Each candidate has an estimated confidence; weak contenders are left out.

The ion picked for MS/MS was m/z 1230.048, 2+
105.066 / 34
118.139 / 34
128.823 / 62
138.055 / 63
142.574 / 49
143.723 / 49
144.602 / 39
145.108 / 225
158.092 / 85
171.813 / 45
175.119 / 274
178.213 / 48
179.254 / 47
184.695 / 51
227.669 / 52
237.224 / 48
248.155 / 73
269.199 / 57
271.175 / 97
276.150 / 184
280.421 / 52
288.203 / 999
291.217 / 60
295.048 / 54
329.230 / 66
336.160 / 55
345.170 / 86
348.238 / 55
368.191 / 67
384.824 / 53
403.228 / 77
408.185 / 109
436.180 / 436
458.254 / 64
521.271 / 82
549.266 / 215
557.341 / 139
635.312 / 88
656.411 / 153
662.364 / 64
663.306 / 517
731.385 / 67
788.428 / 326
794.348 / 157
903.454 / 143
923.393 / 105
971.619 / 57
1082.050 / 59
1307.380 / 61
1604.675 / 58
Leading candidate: (+144.10)-MC(+57.02)INMEWGAFGDDGTLNDIR
Confidence in the match: near certain, 99%
Mods: an iTRAQ 4-plex tag on the N-terminus and carbamidomethylation on C2 | Chemical formula: C101[13C]3H159N28[15N]O34S3 | Explained intensity: 68% | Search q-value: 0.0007 | From protein: Hexokinase-2 (Hk2, O08528) | Protein's organism: Mus musculus | Observed mass: 2458.081 Da | Order not shown by the fragments: W7-D12, G14-N17
Peak assignments:
145.108	tag ion
158.092	y1-NH3
175.119	y1
248.155	a1
271.175	y2-NH3
276.150	b1
288.203	y2
403.228	y3
408.185	a2
436.180	b2
521.271	a3
549.266	b3
635.312	a4
663.306	b4
788.428	y7
794.348	b5
903.454	y8
923.393	b6

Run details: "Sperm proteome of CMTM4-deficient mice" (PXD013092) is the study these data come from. Sample source (organism): Mus musculus. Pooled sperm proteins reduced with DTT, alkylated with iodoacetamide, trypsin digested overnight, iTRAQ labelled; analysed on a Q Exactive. The sample: material: sperm; itraq mix: Cmtm4 knockout and wild type. Protease: trypsin. MS instrument: Q Exactive.